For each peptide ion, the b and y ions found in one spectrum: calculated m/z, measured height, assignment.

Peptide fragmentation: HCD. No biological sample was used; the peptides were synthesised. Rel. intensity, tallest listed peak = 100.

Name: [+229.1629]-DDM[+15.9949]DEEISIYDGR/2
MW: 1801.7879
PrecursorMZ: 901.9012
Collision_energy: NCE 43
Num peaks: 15
175.119 13 y1
232.140 100 y2
345.197 20 b1
347.167 5 y3
460.224 31 b2
510.231 5 y4
623.315 3 y5
710.347 5 y6
722.286 2 b4
823.431 5 y7
851.329 2 b5
952.473 2 y8
980.372 2 b6
1081.516 6 y9
1196.543 2 y10

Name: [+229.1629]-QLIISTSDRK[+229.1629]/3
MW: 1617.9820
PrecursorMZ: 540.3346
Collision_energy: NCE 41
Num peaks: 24
266.692 49 y2^2
324.206 4 y3^2
358.229 80 b1
367.722 2 y4^2
376.276 46 y1
418.245 2 y5^2
461.761 7 y6^2
471.313 100 b2
518.303 7 y7^2
532.377 14 y2
574.845 11 y8^2
584.397 80 b3
622.364 6 b9^2
647.404 2 y3
697.481 21 b4
734.436 3 y4
784.513 7 b5
835.484 5 y5
922.516 22 y6
1035.600 21 y7
1087.620 10 b8
1148.684 10 y8
1243.721 2 b9
1261.768 8 y9

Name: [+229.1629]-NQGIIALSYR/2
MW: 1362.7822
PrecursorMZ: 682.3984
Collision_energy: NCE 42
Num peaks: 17
175.119 100 y1
338.182 18 y2
344.213 57 b1
425.214 17 y3
472.272 24 b2
529.293 67 b3
538.298 9 y4
609.336 14 y5
642.377 84 b4
722.420 12 y6
755.461 42 b5
826.498 34 b6
835.504 4 y7
892.525 13 y8
939.582 7 b7
1020.584 9 y9
1026.615 3 b8

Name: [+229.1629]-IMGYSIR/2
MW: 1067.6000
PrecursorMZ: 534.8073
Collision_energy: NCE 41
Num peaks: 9
175.119 100 y1
288.203 4 y2
343.254 13 b1
474.295 6 b2
531.316 16 b3
595.320 5 y5
694.380 14 b4
726.360 11 y6
781.412 14 b5

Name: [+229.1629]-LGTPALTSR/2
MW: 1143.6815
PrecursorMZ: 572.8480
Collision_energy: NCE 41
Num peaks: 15
175.119 75 y1
262.151 14 y2
343.254 31 b1
363.199 9 y3
400.276 29 b2
476.283 7 y4
501.323 80 b3
547.320 4 y5
598.376 3 b4
644.373 39 y6
669.413 100 b5
745.420 6 y7
782.497 27 b6
802.442 47 y8
883.545 6 b7

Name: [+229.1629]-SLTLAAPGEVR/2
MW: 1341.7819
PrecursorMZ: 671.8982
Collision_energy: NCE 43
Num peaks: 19
175.119 85 y1
274.187 100 y2
317.202 61 b1
403.230 2 y3
430.286 25 b2
460.251 2 y4
531.334 36 b3
557.304 16 y5
628.341 7 y6
644.418 29 b4
699.378 8 y7
715.455 34 b5
786.492 17 b6
812.462 6 y8
913.510 7 y9
940.567 1 b8
1026.594 5 y10
1069.609 2 b9
1168.677 3 b10

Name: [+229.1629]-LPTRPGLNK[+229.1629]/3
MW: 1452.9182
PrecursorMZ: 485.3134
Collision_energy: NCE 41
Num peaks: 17
343.254 100 b1
349.232 11 b4^2
376.276 27 y1
379.242 16 y5^2
426.269 3 b6^2
440.307 4 b2
457.293 2 y6^2
490.319 45 y2
507.816 2 y7^2
539.832 3 b8^2
541.355 14 b3
556.343 51 y8^2
603.403 13 y3
660.424 32 y4
757.477 66 y5
1078.657 2 b8
1111.678 4 y8

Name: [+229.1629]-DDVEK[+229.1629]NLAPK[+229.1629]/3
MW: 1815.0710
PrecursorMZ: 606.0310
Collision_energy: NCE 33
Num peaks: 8
460.224 50 b2
473.328 100 y2
544.366 25 y3
564.879 50 y6^2
580.322 50 b6^2
636.864 75 b7^2
672.382 100 b8^2
678.934 50 y8^2

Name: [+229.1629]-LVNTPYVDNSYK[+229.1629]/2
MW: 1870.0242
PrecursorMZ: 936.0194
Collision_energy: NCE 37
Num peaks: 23
343.254 100 b1
376.276 47 y1
442.323 51 b2
539.339 26 y2
556.366 67 b3
607.816 1 y8^2
626.371 23 y3
657.413 45 b4
740.414 58 y4
754.466 1 b5
855.441 30 y5
917.529 14 b6
954.509 15 y6
1016.598 8 b7
1117.573 7 y7
1131.625 15 b8
1214.625 44 y8
1245.668 4 b9
1315.673 8 y9
1332.700 3 b10
1429.716 10 y10
1495.763 2 b11
1528.785 6 y11

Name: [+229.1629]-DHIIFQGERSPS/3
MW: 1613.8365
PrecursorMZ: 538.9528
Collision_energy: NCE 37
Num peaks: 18
203.103 4 y2
241.632 13 b2^2
298.174 17 b3^2
345.197 11 b1
354.716 7 b4^2
428.250 1 b5^2
446.236 4 y4
454.217 1 y8^2
482.256 100 b2
575.278 2 y5
595.340 41 b3
632.300 30 y6
663.362 1 b9^2
708.424 10 b4
760.358 18 y7
855.493 2 b5
907.427 33 y8
1020.511 8 y9